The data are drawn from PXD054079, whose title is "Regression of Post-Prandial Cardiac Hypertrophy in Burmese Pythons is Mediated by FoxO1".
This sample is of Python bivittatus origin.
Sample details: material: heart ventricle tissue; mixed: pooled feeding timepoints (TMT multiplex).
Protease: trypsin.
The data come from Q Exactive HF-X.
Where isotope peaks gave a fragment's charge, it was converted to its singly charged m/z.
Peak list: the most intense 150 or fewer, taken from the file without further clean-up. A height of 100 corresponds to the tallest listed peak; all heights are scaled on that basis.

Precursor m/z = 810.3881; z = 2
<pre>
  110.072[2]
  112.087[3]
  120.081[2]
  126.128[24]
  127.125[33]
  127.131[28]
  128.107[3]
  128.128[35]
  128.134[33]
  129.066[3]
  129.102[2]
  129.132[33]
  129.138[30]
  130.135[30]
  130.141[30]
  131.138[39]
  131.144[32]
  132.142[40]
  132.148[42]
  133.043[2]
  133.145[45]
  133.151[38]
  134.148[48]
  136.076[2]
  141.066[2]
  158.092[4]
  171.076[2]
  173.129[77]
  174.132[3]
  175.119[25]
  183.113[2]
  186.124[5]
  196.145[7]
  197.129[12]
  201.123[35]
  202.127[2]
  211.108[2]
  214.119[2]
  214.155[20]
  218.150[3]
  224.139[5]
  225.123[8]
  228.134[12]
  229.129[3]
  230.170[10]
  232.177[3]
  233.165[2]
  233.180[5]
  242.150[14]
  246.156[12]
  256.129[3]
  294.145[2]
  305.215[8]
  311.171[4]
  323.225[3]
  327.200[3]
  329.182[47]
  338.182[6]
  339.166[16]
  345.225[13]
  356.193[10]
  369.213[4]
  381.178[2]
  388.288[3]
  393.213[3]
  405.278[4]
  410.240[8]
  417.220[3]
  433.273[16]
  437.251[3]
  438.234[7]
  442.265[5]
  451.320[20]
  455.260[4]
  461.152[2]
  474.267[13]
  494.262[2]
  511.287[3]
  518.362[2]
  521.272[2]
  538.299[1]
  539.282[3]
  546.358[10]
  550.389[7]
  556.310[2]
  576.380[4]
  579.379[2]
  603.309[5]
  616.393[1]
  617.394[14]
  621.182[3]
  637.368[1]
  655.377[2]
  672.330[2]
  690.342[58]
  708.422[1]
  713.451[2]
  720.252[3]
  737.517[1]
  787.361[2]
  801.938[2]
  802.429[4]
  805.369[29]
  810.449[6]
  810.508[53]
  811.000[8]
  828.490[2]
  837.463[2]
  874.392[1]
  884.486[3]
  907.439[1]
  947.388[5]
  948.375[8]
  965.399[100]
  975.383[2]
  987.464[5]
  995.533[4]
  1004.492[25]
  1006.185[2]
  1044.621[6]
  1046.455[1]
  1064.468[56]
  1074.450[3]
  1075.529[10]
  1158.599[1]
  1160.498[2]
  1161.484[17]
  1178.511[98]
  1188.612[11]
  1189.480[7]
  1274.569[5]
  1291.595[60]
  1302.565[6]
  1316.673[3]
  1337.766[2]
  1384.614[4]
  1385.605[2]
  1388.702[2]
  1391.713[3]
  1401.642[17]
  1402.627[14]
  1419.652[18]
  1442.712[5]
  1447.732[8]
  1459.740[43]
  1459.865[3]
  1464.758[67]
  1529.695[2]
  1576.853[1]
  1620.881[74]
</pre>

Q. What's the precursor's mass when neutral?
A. From (m/z − 1.00728) × 2 we get 1618.762 Da.

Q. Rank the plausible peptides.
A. TVQLNVC(cam)DSEEVAR
How sure: 99%

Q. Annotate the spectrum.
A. 112.09 = imm(R-NH3); 126.13 = reporter; 127.13 = reporter; 127.13 = reporter; 128.13 = reporter; 128.13 = reporter; 129.13 = reporter; 129.14 = reporter; 130.14 = reporter; 130.14 = reporter; 131.14 = reporter; 131.14 = reporter; 132.14 = reporter; 132.15 = reporter; 133.04 = imm(C(cam)); 133.15 = reporter; 133.15 = reporter; 134.15 = reporter; 158.09 = y1-NH3; 173.13 = a2; 174.13 = a2 iso1; 175.12 = y1; 183.11 = b2-H2O; 186.12 = int(NV-CO); 201.12 = b2; 202.13 = b2 iso1; 214.12 = int(NV); 214.16 = int(QL-CO); 228.13 = int(VQ); 229.13 = y2-NH3; 242.15 = int(QL); 246.16 = y2; 311.17 = b3-H2O; 329.18 = b3; 345.23 = y3; 356.19 = int(QLN); 442.27 = b4; 455.26 = int(VQLN); 461.15 = int(DSEE); 474.27 = y4; 538.30 = b5-H2O; 539.28 = b5-NH3; 556.31 = b5; 603.31 = y5; 637.37 = b6-H2O; 655.38 = b6; 672.33 = y6-H2O; 690.34 = y6; 787.36 = y7-H2O; 805.37 = y7; 947.39 = y8-H2O; 948.38 = y8-NH3; 965.40 = y8; 1046.46 = y9-H2O; 1064.47 = y9; 1160.50 = y10-H2O; 1161.48 = y10-NH3; 1178.51 = y10; 1274.57 = y11-NH3; 1291.60 = y11; 1401.64 = y12-H2O; 1402.63 = y12-NH3; 1419.65 = y12

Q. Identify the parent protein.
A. D-beta-hydroxybutyrate dehydrogenase, mitochondrial (BDH1, A0A9F5JFF0), residues 114 to 127.

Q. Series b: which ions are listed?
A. b2, b3, b4, b5 and b6.